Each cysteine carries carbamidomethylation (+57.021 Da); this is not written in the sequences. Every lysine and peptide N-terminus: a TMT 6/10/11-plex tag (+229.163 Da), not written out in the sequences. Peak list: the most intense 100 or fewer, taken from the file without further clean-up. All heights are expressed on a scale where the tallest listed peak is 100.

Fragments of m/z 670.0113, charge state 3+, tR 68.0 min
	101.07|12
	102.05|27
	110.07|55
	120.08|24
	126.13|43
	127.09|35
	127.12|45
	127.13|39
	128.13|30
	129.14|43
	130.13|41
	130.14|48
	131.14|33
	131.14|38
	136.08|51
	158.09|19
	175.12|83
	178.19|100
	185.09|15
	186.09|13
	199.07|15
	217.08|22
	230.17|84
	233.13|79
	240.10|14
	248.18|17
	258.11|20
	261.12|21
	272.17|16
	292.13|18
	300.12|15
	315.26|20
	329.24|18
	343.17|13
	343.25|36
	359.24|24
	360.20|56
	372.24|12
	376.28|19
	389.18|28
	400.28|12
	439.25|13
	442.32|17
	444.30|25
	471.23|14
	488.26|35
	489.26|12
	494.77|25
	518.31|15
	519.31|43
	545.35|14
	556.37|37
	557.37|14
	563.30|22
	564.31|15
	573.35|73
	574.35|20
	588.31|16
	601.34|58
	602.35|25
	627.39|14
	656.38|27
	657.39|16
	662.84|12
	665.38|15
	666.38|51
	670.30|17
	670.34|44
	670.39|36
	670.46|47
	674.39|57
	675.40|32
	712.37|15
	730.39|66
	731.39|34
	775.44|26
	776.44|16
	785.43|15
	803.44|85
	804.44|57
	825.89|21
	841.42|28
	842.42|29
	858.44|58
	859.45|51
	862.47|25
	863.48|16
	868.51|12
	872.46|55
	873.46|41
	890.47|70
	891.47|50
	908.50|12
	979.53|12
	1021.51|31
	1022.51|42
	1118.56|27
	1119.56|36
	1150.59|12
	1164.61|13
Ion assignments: 175.12 (y1) | 360.20 (y3) | 488.26 (y4) | 601.34 (y5) | 730.39 (y6) | 858.44 (y7) | 1021.51 (y8) | 1118.56 (y9) | 343.25 (b1) | 444.30 (b2) | 573.35 (b3) | 674.39 (b4) | 803.44 (b5) | 890.47 (b6) | 1150.59 (b8) | 158.09 (y1-NH3) | 343.17 (y3-NH3) | 471.23 (y4-NH3) | 712.37 (y6-H2O) | 841.42 (y7-NH3) | 656.38 (b4-H2O) | 785.43 (b5-H2O) | 872.46 (b6-H2O) | 315.26 (a1) | 545.35 (a3) | 775.44 (a5) | 862.47 (a6) | 185.09 (int(SP)) | 186.09 (int(QG)) | 199.07 (int(ES-H2O)) | 217.08 (int(ES)) | 233.13 (int(PY-CO)) | 240.10 (int(QE-H2O)) | 258.11 (int(QE)) | 261.12 (int(PY)) | 292.13 (int(YQ)) | 389.18 (int(PYQ)) | 101.07 (immonium Q) | 102.05 (immonium E) | 136.08 (immonium Y) | 230.17 (tag ion) | 126.13 (reporter ion) | 127.12 (reporter ion) | 127.13 (reporter ion) | 128.13 (reporter ion) | 129.14 (reporter ion) | 130.13 (reporter ion) | 130.14 (reporter ion) | 131.14 (reporter ion) | 131.14 (reporter ion) | 489.26 (y4 isotope) | 574.35 (b3 isotope) | 602.35 (y5 isotope) | 657.39 (b4-H2O isotope) | 675.40 (b4 isotope) | 731.39 (y6 isotope) | 776.44 (a5 isotope) | 804.44 (b5 isotope) | 842.42 (y7-NH3 isotope) | 859.45 (y7 isotope) | 863.48 (a6 isotope) | 873.46 (b6-H2O isotope) | 891.47 (b6 isotope) | 1119.56 (y9 isotope)
Interpretation: ITETESPYQELQGQR, probability 99%
Monoisotopic mass: 2007.0112 Da
Error: +0.4 ppm
Bonds covered: 13 of 14
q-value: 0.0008
Organism: Homo sapiens
Residues whose order the peaks leave open: G13-Q14

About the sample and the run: Organism of origin: Homo sapiens. Micro-dissected arteriolar rings lysed in urea/thiourea/CHAPS buffer, FASP tryptic digestion, TMT 10-plex labelling, pooled, high-pH reverse-phase offline fractionation, low-pH nano-LC-MS/MS with data-dependent top-15 HCD on Orbitrap. Proteolysis was carried out with trypsin. Fragmentation: HCD; instrument: Q Exactive.